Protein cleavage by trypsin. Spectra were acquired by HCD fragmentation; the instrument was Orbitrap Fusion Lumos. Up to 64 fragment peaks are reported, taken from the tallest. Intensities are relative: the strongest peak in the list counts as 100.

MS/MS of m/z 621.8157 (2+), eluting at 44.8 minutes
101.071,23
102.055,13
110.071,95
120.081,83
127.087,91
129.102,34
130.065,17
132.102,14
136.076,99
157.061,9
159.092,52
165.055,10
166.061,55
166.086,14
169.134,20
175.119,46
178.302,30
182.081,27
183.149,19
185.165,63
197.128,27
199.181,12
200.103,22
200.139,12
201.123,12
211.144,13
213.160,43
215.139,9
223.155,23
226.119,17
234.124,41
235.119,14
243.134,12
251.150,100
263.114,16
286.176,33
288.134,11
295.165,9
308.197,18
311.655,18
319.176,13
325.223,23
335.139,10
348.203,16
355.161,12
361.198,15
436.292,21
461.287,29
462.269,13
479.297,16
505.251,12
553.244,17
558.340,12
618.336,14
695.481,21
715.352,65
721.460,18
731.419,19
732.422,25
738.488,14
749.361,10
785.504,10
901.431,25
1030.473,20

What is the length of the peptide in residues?
Peptide length = 9 residues.

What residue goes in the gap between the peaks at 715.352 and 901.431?
Observed 186.079, residue mass 186.079, matched to tryptophan (W).

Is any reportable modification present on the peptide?
Modifications to report: none.

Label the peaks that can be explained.
immonium Q	101.071
immonium E	102.055
immonium W	159.092
y1+	175.119
a2+	185.165
b2+	213.160
y2+	361.198
y5+	715.352
y6+	901.431
y7+	1030.473

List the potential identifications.
VLEWPQEWR [99%]

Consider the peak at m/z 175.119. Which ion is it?
The ion y1+ accounts for m/z 175.119: the last residue (R), charge 1+.